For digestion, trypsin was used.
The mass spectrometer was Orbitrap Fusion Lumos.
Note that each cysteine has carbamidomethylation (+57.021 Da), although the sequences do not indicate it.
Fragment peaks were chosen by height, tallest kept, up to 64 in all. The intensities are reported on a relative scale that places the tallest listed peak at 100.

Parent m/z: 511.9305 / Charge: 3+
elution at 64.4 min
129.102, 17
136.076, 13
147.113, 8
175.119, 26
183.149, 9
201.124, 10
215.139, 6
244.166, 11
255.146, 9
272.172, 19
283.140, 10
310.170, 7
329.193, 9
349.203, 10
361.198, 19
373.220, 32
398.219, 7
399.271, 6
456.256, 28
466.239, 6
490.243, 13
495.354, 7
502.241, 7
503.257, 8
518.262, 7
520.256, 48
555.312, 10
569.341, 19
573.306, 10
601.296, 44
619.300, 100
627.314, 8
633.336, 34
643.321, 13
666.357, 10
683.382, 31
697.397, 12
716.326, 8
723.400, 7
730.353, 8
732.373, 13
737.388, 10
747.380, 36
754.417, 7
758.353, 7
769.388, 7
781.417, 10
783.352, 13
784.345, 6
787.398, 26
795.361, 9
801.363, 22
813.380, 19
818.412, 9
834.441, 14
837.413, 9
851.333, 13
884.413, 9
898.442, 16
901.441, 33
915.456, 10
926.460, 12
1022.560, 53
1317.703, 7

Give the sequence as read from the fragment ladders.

A neutral mass of 1532.770 Da follows from the precursor at m/z 511.9305 with charge 3+.

For the y series, read from the C-terminus and start from water plus a proton (19.018):
y1 175.119: +156.101 = R
y2 272.172: +97.053 = P
y3 373.220: +101.048 = T
y4 520.256: +147.036 = M(+15.99)
y5 633.336: +113.080 = L/I
y6 747.380: +114.044 = N
y7 818.412: +71.032 = A
y8 915.456: +97.044 = P
Last y ion to MH+: 618.32 = unidentified residues

b series read N-terminus first; origin at a proton (1.007):
b ion 518.262: +517.255 = unidentified residues
b ion 619.300: +101.038 = T
b ion 787.398: +168.098 = a gap that may be A + P (this step gives no order)
b ion 901.441: +114.043 = N

Putting the steps together: [517.255]TPANLM[Oxidation]TPR. This is not a full sequence. Leu and Ile weigh the same, so both are written L.

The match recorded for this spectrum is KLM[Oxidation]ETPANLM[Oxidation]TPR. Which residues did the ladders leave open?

517.255 Da is KLM[Oxidation]E, whose residues add up to 517.257.
The peptide's calculated mass is 1532.769 Da.

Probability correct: 99%
Fragment assignments:
y1 175.119
y2-NH3 255.146
y2 272.172
int. PAN 283.140
y3 373.220
y4-CH4SO 456.256
y4-H2O 502.241
b4 518.262
y4 520.256
b5-CH4SO 555.312
y5-CH4SO 569.341
b5-H2O 601.296
b5 619.300
y5 633.336
y6-CH4SO 683.382
b7-CH4SO 723.400
y6-NH3 730.353
y6 747.380
y7-CH4SO 754.417
b7-H2O 769.388
b7 787.398
y7 818.412
b8-NH3 884.413
y8-NH3 898.442
b8 901.441
y8 915.456